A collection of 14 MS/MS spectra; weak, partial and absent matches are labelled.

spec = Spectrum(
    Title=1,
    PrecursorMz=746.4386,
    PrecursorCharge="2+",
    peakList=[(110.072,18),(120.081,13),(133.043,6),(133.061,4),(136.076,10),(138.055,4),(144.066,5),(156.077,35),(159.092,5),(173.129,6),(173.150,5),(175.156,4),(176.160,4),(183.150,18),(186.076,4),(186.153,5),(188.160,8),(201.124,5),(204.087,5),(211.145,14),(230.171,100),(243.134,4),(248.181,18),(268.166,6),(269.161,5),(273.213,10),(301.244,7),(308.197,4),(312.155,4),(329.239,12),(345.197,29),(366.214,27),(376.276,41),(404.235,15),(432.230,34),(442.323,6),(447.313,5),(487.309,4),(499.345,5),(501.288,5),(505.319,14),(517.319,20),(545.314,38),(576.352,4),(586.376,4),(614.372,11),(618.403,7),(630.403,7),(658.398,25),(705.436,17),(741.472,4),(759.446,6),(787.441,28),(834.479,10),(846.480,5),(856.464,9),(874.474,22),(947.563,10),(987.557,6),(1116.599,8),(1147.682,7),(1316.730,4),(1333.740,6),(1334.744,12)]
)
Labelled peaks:
376.276: y1 +K(+229.16)
505.319: y2 +Q(+0.98)
618.403: y3 +I
705.436: y4 +S
834.479: y5 +E
947.563: y6 +L
1147.682: y8 +LS
345.197: b1 +(+229.16)-N(+0.98)
545.314: b3 +LS
658.398: b4 +L
787.441: b5 +E
874.474: b6 +S
987.557: b7 +I
1116.599: b8 +Q(+0.98)
487.309: y2-H2O
856.464: b6-H2O
517.319: a3
630.403: a4
759.446: a5
846.480: a6
230.171: tag ion
Candidate: (+229.16)-N(+0.98)LSLESIQ(+0.98)K(+229.16) (60%); (+229.16)-N(+0.98)LSLESQ(+0.98)IK(+229.16) (10%)
The order of two neighbouring residues is in doubt.

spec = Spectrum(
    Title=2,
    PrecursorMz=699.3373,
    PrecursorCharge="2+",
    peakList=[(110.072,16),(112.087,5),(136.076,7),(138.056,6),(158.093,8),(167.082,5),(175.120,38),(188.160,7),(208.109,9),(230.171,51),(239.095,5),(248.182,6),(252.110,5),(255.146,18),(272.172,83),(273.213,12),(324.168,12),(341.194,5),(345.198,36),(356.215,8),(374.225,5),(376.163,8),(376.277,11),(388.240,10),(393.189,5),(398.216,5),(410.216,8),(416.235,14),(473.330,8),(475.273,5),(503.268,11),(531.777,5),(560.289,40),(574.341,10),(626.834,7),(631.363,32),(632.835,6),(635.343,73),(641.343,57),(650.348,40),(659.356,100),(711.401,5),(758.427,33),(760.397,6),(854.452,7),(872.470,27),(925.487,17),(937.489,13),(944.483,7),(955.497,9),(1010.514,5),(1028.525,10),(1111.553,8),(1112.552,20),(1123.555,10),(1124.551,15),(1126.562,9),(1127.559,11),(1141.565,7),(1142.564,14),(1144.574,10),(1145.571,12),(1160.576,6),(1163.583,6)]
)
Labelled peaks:
175.120: y1 +R
272.172: y2 +P
345.198: b1 +(+229.16)-N(+0.98)
416.235: b2 +A
503.268: b3 +S
560.289: b4 +G
659.356: b5 +V
758.427: b6 +V
872.470: b7 +N
158.093: y1-NH3
255.146: y2-NH3
341.194: y3-H3PO4
955.497: y10-H3PO4
641.343: b5-H2O
854.452: b7-H2O
1028.525: b9-H3PO4
388.240: a2
475.273: a3
631.363: a5
650.348: prec-H3PO4^2
112.087: imm R-NH3
230.171: tag ion
Candidate: (+229.16)-N(+0.98)ASGVVNSS(+79.97)PR (95%)
Modified residues: a TMT 6/10/11-plex tag on the N-terminus, deamidation on N1 and phosphorylation on S9
Elemental formula: C51[13C]4H94N16[15N]O23P
Bond coverage: 9 of 10
Protein: Macoilin (Maco1, Q7TQE6)
Position in protein: 324-334

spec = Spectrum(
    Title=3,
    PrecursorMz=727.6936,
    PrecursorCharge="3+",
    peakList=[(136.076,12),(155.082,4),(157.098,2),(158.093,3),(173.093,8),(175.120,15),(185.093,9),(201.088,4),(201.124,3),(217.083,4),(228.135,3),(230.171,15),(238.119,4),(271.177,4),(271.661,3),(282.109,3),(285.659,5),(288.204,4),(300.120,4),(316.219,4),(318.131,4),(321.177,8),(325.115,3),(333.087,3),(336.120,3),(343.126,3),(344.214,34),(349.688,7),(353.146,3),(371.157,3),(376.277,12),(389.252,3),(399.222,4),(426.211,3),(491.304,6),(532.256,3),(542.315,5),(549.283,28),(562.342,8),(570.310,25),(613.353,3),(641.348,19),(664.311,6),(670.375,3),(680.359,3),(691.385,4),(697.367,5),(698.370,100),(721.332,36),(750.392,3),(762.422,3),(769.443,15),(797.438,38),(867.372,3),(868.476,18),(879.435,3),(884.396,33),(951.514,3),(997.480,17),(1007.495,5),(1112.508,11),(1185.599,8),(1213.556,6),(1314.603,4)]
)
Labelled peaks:
175.120: y1 +R
288.204: y2 +L
389.252: y3 +T
549.283: y4 +C(+57.02)
344.214: b1 +(+229.16)-N
570.310: b3 +PE
641.348: b4 +A
698.370: b5 +G
797.438: b6 +V
868.476: b7 +A
1185.599: b10 +TTD
158.093: y1-NH3
271.177: y2-NH3
532.256: y4-NH3
680.359: b5-H2O
951.514: b8-H2O
316.219: a1
542.315: a3
613.353: a4
670.375: a5
769.443: a6
155.082: internal-AT-H2O
157.098: internal-GV
173.093: internal-AT
201.088: internal-EA
217.083: internal-TD
228.135: internal-AGV
300.120: internal-TTD-H2O
318.131: internal-TTD
136.076: imm Y
230.171: tag ion
Candidate: (+229.16)-NPEAGVATTDLYGNC(+57.02)TLR (90%)
Modified residues: a TMT 6/10/11-plex tag on the N-terminus and carbamidomethylation on C15
Elemental formula: C89[13C]4H150N25[15N]O32S
Bond coverage: 11 of 17
Protein: Neuroendocrine convertase 2 (Pcsk2, P21661)
Position in protein: 361-378

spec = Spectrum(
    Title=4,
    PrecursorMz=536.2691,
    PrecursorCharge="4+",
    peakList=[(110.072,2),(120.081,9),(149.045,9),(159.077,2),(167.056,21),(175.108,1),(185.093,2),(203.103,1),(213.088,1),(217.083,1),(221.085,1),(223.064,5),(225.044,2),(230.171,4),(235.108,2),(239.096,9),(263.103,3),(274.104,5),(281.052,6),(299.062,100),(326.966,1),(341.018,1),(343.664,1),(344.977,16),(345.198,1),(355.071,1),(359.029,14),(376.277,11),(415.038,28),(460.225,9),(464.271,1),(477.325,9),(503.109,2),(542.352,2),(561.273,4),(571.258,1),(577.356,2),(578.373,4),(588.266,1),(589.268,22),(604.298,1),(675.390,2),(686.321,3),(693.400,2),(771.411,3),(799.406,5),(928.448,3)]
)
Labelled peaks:
376.277: y1 +K(+229.16)
477.325: y2 +T
578.373: y3 +T
693.400: y4 +N(+0.98)
345.198: b1 +(+229.16)-D
460.225: b2 +D
589.268: b3 +E
686.321: b4 +P
799.406: b5 +L
928.448: b6 +E
675.390: y4-H2O
571.258: b3-H2O
561.273: a3
771.411: a5
274.104: internal-TGD
120.081: imm F
230.171: tag ion
Candidate: (+229.16)-DDEPLETTGDFN(+0.98)TTK(+229.16) (99%)
Modified residues: a TMT 6/10/11-plex tag on the N-terminus, deamidation on N12 and a TMT 6/10/11-plex tag on K15
Elemental formula: C86[13C]8H146N18[15N]2O36
Bond coverage: 10 of 14
Protein: Embigin (Emb, P21995)
Position in protein: 107-121

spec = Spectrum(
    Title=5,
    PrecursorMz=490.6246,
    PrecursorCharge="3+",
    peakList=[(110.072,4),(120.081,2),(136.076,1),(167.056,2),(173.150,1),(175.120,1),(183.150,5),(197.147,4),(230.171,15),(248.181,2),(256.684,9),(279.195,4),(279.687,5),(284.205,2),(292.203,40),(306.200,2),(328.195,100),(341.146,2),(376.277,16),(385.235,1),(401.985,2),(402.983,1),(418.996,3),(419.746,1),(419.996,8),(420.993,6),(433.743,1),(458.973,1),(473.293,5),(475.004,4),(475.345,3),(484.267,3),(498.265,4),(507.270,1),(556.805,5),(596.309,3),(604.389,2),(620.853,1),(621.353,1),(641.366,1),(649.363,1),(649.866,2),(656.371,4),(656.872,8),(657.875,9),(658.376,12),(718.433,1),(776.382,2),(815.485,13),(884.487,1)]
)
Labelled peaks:
376.277: y1 +K(+229.16)
475.345: y2 +V
604.389: y3 +Q(+0.98)
473.293: b2 +(+229.16)-SR
433.743: b5^2 +T(+79.97)VL
498.265: b6^2 +Q(+0.98)
230.171: tag ion
Candidate: (+229.16)-SRT(+79.97)VLQ(+0.98)VK(+229.16) (70%); (+229.16)-S(+79.97)RTVLQ(+0.98)VK(+229.16) (25%)
The peaks do not settle the modification site.
Protein: Deubiquitinase MYSM1 (Mysm1, Q69Z66)
Position in protein: 146-153

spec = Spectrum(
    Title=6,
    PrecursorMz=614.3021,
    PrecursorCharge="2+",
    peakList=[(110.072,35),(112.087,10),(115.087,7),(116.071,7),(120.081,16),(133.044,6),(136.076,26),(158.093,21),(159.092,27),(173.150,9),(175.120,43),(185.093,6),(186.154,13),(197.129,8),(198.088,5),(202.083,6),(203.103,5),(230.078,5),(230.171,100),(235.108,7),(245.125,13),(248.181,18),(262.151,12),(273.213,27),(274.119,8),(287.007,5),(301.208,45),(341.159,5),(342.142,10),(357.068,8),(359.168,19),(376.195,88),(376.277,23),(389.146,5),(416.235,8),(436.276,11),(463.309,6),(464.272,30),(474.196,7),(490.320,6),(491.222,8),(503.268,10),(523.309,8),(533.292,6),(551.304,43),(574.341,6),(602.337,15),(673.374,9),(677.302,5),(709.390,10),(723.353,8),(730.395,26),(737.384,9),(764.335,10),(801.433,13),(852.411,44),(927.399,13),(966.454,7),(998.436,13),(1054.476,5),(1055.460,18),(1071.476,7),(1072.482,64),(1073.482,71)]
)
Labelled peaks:
175.120: y1 +R
262.151: y2 +S
376.195: y3 +N
491.222: y4 +N(+0.98)
677.302: y5 +W
764.335: y6 +S
927.399: y7 +Y
301.208: b1 +(+229.16)-A
464.272: b2 +Y
551.304: b3 +S
737.384: b4 +W
852.411: b5 +N(+0.98)
966.454: b6 +N
158.093: y1-NH3
245.125: y2-NH3
359.168: y3-NH3
474.196: y4-NH3
533.292: b3-H2O
273.213: a1
436.276: a2
523.309: a3
709.390: a4
202.083: internal-NS
230.078: internal-N(+0.98)N
274.119: internal-SW
389.146: internal-SWN(+0.98)
112.087: imm R-NH3
136.076: imm Y
159.092: imm W
230.171: tag ion
Candidate: (+229.16)-AYSWN(+0.98)NSR (99%)
Modified residues: a TMT 6/10/11-plex tag on the N-terminus and deamidation on N5
Elemental formula: C51[13C]4H79N14[15N]O17
Bond coverage: 7 of 7
Protein: P-selectin (Selp, Q01102)
Position in protein: 50-57

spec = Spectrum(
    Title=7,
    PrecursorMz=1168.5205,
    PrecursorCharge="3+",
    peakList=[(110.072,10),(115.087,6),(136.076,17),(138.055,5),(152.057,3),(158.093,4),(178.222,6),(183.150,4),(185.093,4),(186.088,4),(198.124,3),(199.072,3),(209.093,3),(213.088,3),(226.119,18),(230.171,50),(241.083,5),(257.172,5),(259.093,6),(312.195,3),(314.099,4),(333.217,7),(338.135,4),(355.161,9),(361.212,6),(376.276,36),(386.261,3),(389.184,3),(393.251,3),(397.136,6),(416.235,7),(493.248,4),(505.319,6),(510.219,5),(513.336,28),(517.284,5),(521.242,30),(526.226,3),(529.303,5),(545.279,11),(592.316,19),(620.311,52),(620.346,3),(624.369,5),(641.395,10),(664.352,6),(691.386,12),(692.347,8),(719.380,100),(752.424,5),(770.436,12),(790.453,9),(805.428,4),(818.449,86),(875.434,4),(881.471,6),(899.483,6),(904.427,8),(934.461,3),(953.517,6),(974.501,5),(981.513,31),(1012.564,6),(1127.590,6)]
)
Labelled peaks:
376.276: y1 +K(+229.16)
513.336: y2 +H
257.172: y2^2
641.395: y3 +Q
770.436: y4 +E
899.483: y5 +E
1012.564: y6 +L
1127.590: y7 +D
361.212: b1 +(+229.16)-M
521.242: b2 +C(+57.02)
620.311: b3 +V
719.380: b4 +V
818.449: b5 +V
981.513: b6 +Y
624.369: y3-NH3
752.424: y4-H2O
881.471: y5-H2O
333.217: a1
493.248: a2
592.316: a3
691.386: a4
790.453: a5
953.517: a6
198.124: internal-PQ-CO
226.119: internal-PQ
241.083: internal-EE-H2O
259.093: internal-EE
355.161: internal-PQE
389.184: internal-YPQ
526.226: internal-PQEGN
110.072: imm H
136.076: imm Y
230.171: tag ion
Candidate: (+229.16)-MC(+57.02)VVVYPQEGNS(+79.97)GAEETTDDLEEQHK(+229.16) (40%); (+229.16)-MC(+57.02)VVVYPQEGNSGAEET(+79.97)TDDLEEQHK(+229.16) (30%); (+229.16)-MC(+57.02)VVVYPQEGNSGAEETT(+79.97)DDLEEQHK(+229.16) (20%)
The peaks do not settle the modification site.
Protein: Large neutral amino acids transporter small subunit 2 (Slc7a8, Q9QXW9)
Position in protein: 489-514

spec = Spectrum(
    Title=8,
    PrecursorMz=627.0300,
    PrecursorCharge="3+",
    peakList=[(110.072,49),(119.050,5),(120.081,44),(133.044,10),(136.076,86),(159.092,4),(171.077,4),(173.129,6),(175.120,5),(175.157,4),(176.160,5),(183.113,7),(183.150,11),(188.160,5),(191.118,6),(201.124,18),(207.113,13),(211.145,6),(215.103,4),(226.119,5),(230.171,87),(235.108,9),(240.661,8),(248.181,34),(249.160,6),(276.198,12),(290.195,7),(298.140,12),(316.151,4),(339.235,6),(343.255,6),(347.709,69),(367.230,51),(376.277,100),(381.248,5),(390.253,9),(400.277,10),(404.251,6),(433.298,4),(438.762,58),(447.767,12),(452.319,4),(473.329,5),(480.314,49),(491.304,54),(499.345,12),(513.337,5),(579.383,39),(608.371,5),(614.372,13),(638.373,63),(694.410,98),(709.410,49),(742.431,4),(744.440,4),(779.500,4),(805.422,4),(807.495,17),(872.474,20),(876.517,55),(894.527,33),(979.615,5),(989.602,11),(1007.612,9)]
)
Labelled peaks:
376.277: y1 +K(+229.16)
491.304: y2 +N(+0.98)
638.373: y3 +F
709.410: y4 +A
872.474: y5 +Y
367.230: b1 +(+229.16)-H
480.314: b2 +L
240.661: b2^2
579.383: b3 +V
290.195: b3^2
694.410: b4 +N(+0.98)
347.709: b4^2
807.495: b5 +I
404.251: b5^2
894.527: b6 +S
447.767: b6^2
1007.612: b7 +L
876.517: b6-H2O
438.762: b6-H2O^2
989.602: b7-H2O
339.235: a1
452.319: a2
779.500: a5
979.615: a7
173.129: internal-IS-CO
183.113: internal-IS-H2O
201.124: internal-IS
207.113: internal-YA-CO
215.103: internal-VN(+0.98)
235.108: internal-YA
298.140: internal-N(+0.98)IS-H2O
316.151: internal-N(+0.98)IS
110.072: imm H
120.081: imm F
136.076: imm Y
230.171: tag ion
Candidate: (+229.16)-HLVN(+0.98)ISLYAFN(+0.98)K(+229.16) (99%)
Modified residues: a TMT 6/10/11-plex tag on the N-terminus, deamidation on N4, deamidation on N11 and a TMT 6/10/11-plex tag on K12
Elemental formula: C83[13C]8H141N17[15N]2O23
Bond coverage: 11 of 11
Protein: Voltage-dependent calcium channel subunit alpha-2/delta-1 (Cacna2d1, O08532)
Position in protein: 885-896

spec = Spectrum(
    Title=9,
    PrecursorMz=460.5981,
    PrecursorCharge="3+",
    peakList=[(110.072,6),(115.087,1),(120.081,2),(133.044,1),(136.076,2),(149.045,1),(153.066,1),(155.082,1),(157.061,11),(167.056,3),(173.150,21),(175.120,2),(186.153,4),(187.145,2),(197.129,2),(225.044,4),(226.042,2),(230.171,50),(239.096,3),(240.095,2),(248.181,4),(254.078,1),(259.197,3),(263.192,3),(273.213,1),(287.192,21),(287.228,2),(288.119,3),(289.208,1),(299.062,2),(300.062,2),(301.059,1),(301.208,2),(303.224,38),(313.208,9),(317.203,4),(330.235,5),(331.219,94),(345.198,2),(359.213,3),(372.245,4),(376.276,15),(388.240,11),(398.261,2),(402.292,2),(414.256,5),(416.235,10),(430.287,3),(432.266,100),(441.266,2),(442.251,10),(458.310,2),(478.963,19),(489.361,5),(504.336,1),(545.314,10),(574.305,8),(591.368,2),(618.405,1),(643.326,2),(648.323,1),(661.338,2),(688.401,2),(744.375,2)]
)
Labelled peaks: -
Candidate: unknown

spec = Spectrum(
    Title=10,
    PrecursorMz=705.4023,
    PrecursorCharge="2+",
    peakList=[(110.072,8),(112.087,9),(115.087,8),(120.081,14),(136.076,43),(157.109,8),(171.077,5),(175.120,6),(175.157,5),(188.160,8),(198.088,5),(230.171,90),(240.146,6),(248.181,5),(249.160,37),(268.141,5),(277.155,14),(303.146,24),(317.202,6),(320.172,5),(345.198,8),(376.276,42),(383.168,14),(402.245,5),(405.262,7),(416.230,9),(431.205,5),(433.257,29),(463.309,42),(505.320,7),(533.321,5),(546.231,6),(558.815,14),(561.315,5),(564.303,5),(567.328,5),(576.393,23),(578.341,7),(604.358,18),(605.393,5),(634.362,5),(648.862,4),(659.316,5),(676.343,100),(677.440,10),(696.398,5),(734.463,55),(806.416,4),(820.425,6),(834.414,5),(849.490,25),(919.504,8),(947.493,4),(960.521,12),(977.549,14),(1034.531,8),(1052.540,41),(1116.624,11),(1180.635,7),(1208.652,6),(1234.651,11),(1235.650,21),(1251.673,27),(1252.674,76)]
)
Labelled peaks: -
Candidate: no confident match

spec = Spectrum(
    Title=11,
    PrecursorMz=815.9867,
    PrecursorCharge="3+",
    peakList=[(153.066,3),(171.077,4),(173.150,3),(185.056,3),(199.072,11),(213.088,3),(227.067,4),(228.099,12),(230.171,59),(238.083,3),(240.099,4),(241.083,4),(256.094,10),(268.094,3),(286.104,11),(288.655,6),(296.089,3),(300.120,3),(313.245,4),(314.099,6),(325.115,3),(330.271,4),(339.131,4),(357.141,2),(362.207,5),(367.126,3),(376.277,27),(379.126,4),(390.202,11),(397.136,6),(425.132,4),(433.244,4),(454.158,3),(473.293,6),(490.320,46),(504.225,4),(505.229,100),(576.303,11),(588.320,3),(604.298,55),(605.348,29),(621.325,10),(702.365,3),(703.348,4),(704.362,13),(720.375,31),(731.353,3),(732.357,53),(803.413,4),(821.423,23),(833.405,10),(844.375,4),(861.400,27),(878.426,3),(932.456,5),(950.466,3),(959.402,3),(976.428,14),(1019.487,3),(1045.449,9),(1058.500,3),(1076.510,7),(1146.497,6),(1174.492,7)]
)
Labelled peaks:
376.277: y1 +K(+229.16)
490.320: y2 +N
605.348: y3 +D
720.375: y4 +D
821.423: y5 +T
950.466: y6 +E
1174.492: y8 +GS(+79.97)
390.202: b1 +(+229.16)-C(+57.02)
505.229: b2 +D
604.298: b3 +V
732.357: b4 +Q
861.400: b5 +E
976.428: b6 +D
473.293: y2-NH3
588.320: y3-NH3
702.365: y4-H2O
703.348: y4-NH3
803.413: y5-H2O
932.456: y6-H2O
1019.487: y7-H3PO4
1076.510: y8-H3PO4
844.375: b5-NH3
959.402: b6-NH3
1045.449: b7-H3PO4
362.207: a1
576.303: a3
704.362: a4
833.405: a5
230.171: tag ion
Candidate: (+229.16)-C(+57.02)DVQEDS(+79.97)EGS(+79.97)ETDDNK(+229.16) (98%)
Modified residues: a TMT 6/10/11-plex tag on the N-terminus, carbamidomethylation on C1, phosphorylation on S7, phosphorylation on S10 and a TMT 6/10/11-plex tag on K16
Elemental formula: C84[13C]8H148N22[15N]2O47P2S
Bond coverage: 13 of 15
Protein: Tyrosine-protein kinase BAZ1B (Baz1b, Q9Z277)
Position in protein: 700-715

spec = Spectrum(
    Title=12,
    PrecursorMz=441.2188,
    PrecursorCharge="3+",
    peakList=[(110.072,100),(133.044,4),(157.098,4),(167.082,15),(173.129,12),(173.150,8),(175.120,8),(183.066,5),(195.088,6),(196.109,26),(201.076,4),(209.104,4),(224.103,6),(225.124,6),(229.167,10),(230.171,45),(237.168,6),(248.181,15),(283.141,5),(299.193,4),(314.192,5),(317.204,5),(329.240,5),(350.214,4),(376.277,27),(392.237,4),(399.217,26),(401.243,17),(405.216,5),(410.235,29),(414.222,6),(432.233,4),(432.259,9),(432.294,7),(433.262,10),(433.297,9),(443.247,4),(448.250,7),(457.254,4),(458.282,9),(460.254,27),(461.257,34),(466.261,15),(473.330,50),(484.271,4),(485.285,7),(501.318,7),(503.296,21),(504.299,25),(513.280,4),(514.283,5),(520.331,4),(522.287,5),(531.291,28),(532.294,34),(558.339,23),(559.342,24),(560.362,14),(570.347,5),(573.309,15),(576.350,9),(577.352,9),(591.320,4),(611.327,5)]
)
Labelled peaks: -
Candidate: not identified

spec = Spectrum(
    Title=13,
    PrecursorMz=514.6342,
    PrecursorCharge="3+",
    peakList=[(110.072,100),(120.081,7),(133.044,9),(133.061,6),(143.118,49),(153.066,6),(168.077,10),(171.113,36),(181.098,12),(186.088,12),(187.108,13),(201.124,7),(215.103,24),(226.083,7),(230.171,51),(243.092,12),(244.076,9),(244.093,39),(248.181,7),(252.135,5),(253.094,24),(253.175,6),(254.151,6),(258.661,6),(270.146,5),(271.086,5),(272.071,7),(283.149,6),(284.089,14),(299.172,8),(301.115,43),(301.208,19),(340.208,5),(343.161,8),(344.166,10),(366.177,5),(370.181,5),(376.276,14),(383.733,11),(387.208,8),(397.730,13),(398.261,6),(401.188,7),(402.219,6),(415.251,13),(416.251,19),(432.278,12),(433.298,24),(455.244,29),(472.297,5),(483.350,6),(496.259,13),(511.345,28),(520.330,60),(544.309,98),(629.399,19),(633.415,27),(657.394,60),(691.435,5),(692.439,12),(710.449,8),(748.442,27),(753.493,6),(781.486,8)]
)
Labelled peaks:
376.276: y1 +K(+229.16)
433.298: y2 +G
520.330: y3 +S
633.415: y4 +I
748.442: y5 +N(+0.98)
416.251: b1 +(+229.16)-W
544.309: b2 +Q
657.394: b3 +I
397.730: b4^2 +H
455.244: b5^2 +N(+0.98)
629.399: a3
201.124: internal-IS
253.094: internal-HN(+0.98)
366.177: internal-IHN(+0.98)
110.072: imm H
230.171: tag ion
Candidate: (+229.16)-WQIHN(+0.98)ISGK(+229.16) (99%)
Modified residues: a TMT 6/10/11-plex tag on the N-terminus, deamidation on N5 and a TMT 6/10/11-plex tag on K9
Elemental formula: C65[13C]8H114N16[15N]2O18
Bond coverage: 8 of 8
Protein: Stabilin-1 (Stab1, Q8R4Y4)
Position in protein: 1084-1092

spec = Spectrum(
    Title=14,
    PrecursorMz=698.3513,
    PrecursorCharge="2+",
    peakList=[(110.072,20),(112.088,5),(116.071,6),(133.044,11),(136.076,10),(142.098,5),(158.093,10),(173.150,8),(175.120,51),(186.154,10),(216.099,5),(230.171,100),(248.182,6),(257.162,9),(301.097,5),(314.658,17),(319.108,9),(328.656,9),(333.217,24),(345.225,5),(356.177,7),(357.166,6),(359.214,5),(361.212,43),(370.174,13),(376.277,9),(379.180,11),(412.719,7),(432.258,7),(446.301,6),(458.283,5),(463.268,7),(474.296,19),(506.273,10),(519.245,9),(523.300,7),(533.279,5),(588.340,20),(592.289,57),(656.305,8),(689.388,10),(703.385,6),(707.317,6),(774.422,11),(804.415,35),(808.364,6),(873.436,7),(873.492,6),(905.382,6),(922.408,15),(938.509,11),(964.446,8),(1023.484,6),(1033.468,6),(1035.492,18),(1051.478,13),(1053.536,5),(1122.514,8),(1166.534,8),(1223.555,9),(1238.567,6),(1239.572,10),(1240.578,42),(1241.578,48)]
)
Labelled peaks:
175.120: y1 +R
345.225: y3 +AV
432.258: y4 +S
592.289: y5 +C(+57.02)
707.317: y6 +N(+0.98)
808.364: y7 +T
922.408: y8 +N
1035.492: y9 +I
361.212: b1 +(+229.16)-M
474.296: b2 +I
588.340: b3 +N
689.388: b4 +T
804.415: b5 +N(+0.98)
964.446: b6 +C(+57.02)
1051.478: b7 +S
1122.514: b8 +A
158.093: y1-NH3
257.162: y2-NH3
905.382: y8-NH3
1033.468: b7-H2O
333.217: a1
446.301: a2
1023.484: a7
216.099: internal-NT
301.097: internal-C(+57.02)SA-H2O
319.108: internal-C(+57.02)SA
112.088: imm R-NH3
133.044: imm C(cam)
230.171: tag ion
Candidate: (+229.16)-MINTN(+0.98)C(+57.02)SAVR (99%)
Modified residues: a TMT 6/10/11-plex tag on the N-terminus, deamidation on N5 and carbamidomethylation on C6
Elemental formula: C53[13C]4H99N16[15N]O19S2
Bond coverage: 9 of 9
Protein: Beta-1,3-N-acetylglucosaminyltransferase radical fringe (Rfng, O09009)
Position in protein: 110-119

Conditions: The sample under study is from Mus musculus.